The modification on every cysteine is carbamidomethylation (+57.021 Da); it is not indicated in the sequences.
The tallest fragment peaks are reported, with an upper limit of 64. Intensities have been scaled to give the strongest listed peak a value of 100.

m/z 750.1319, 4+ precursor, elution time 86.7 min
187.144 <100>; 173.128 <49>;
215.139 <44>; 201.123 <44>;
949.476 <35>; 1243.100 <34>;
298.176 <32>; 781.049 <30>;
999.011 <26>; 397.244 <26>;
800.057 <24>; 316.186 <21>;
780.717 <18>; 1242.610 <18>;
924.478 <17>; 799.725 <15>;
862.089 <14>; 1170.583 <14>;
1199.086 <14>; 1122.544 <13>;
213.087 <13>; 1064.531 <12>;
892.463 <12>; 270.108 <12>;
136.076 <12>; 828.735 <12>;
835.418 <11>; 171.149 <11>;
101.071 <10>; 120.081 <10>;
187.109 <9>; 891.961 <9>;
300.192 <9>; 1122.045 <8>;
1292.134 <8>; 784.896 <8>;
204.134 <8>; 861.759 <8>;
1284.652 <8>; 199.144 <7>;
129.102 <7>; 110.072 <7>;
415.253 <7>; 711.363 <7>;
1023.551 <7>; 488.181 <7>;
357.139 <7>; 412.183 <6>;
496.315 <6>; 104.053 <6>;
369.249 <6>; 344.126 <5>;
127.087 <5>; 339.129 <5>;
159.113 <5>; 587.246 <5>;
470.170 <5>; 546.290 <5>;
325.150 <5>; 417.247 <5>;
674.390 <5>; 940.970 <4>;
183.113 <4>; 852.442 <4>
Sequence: TLTVVSGPDMVDLTFHNFVSYKENVGK (firm)
Molecular formula: C135H209N33O42S
Error: +1.0 ppm
Bond coverage: 21 of 26
Protein match: 1-phosphatidylinositol 4,5-bisphosphate phosphodiesterase beta-2 (PLCB2, Q00722)
Location: 98-124
Protein's organism: Homo sapiens
Order not fixed by the main ion series: T1-L2, N17-F18, S20-Y21, N24-V25, G26-K27
Fragment ions: 104.05 is M immonium, 110.07 is H immonium, 120.08 is F immonium, 129.10 is y1-H2O, 136.08 is Y immonium, 171.15 is int. VV-CO, 173.13 is int. TV-CO, 183.11 is int. TV-H2O, 187.11 is y2-NH3, 187.14 is a2, 199.14 is int. VV, 201.12 is int. TV, 204.13 is y2, 213.09 is int. PD, 215.14 is b2, 270.11 is int. GPD, 298.18 is b3-H2O, 300.19 is int. TVV, 316.19 is b3, 344.13 is int. PDM, 357.14 is int. SGPD, 397.24 is b4-H2O, 415.25 is b4, 417.25 is y4, 496.32 is b5-H2O, 546.29 is y5, 674.39 is y6, 711.36 is y12++, 780.72 is y20+++, 781.05 is y20+++ isotope, 784.90 is y13++, 799.73 is y21+++, 800.06 is y21+++ isotope, 828.74 is y22+++, 835.42 is y14++, 852.44 is b9-H2O, 861.76 is y23+++, 862.09 is y23+++ isotope, 891.96 is y15++, 892.46 is y15++ isotope, 924.48 is y8, 940.97 is y16-NH3++, 949.48 is y16++, 999.01 is y17++, 1023.55 is y9, 1064.53 is y18++, 1122.05 is y19++, 1122.54 is y19++ isotope, 1170.58 is y20++, 1199.09 is y21++, 1242.61 is y22++, 1284.65 is y11, 1292.13 is y23++

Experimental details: Species: Homo sapiens. Experimental condition: extract: whole proteome; method: triplex SILAC (light/medium/heavy), basic reversed-phase fractionation, Q Exactive; silac mix: light DMSO, medium lenalidomide 1 uM, heavy lenalidomide 10 uM; fraction: 02. Proteolysis was carried out with trypsin. Fragment ions were generated by HCD.